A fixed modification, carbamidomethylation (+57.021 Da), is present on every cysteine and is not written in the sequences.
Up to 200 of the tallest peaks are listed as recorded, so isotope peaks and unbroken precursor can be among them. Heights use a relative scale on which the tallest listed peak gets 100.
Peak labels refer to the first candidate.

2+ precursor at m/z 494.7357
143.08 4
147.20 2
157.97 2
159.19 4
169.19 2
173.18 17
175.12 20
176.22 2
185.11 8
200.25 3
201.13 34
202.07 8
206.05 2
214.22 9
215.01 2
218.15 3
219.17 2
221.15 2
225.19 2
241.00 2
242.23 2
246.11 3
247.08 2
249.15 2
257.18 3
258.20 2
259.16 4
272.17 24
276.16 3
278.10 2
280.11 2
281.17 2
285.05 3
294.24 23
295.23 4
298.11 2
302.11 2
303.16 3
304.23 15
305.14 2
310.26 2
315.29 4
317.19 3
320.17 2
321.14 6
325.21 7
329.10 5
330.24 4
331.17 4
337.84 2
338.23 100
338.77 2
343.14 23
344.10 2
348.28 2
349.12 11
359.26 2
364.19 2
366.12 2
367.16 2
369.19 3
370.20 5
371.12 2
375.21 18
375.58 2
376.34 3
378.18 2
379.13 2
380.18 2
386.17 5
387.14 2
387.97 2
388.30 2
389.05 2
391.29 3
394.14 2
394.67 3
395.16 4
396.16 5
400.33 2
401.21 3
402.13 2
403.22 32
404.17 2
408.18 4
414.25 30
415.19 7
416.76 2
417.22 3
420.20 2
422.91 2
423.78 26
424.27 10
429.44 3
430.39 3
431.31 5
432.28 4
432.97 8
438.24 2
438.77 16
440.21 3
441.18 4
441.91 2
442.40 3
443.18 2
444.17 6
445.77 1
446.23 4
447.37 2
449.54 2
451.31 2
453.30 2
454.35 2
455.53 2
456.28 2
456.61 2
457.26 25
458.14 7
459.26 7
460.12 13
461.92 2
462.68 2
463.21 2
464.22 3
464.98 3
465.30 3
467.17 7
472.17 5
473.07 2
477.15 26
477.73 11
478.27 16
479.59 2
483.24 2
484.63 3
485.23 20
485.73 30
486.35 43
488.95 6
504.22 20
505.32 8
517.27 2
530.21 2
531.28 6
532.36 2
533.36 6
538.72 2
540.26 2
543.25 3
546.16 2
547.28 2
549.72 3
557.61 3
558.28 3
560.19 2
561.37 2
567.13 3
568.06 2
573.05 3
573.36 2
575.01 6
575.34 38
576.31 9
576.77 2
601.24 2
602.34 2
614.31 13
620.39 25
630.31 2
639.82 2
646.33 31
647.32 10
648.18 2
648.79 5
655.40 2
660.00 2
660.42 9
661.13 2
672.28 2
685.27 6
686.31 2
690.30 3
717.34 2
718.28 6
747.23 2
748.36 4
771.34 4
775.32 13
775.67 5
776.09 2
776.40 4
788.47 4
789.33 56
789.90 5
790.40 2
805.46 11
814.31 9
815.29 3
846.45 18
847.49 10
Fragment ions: 175.12 y1 +R, 304.23 y2 +E, 375.21 y3 +A, 504.22 y4 +E, 575.34 y5 +A, 646.33 y6 +A, 775.32 y7 +E, 846.45 y8 +A, 423.78 y8^2+, 143.08 b2 +AA, 214.22 b3 +A, 343.14 b4 +E, 414.25 b5 +A, 485.23 b6 +A, 614.31 b7 +E, 685.27 b8 +A, 814.31 b9 +E, 325.21 b4-H2O, 396.16 b5-H2O, 457.26 a6, 485.73 precursor-H2O^2+, 415.19 b5 iso1, 505.32 y4 iso1, 576.31 y5 iso1, 647.32 y6 iso1, 686.31 b8 iso1, 815.29 b9 iso1, 847.49 y8 iso1
Putative peptide: AAAEAAEAER - 0.99
Modified residues: none | Monoisotopic mass: 987.4621 Da | Precursor error: -5.3 ppm | Intensity explained: 32% | Bond coverage: 8 of 9 | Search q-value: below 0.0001 | From protein: Plastid lipid-associated protein/fibrillin conserved domain-containing protein (AB1Y20_021516, A0AB34JIG7) | Position in protein: 118-127 | Organism: Prymnesium parvum | Residues whose order the peaks leave open: none

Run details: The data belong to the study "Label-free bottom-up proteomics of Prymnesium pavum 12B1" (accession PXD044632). The biological material was derived from Prymnesium parvum. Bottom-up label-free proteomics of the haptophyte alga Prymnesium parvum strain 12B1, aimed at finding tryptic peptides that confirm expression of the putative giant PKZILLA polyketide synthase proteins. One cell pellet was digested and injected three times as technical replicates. Recorded for this sample: strain: 12B1; material: lyophilized cell pellet; extract: tryptic peptides (urea/SDS lysate). The peptides come from proteins digested with trypsin. For these measurements the instrument was Orbitrap Fusion and fragmentation was done by CID. The fragment scans are low resolution (about ±0.5 m/z).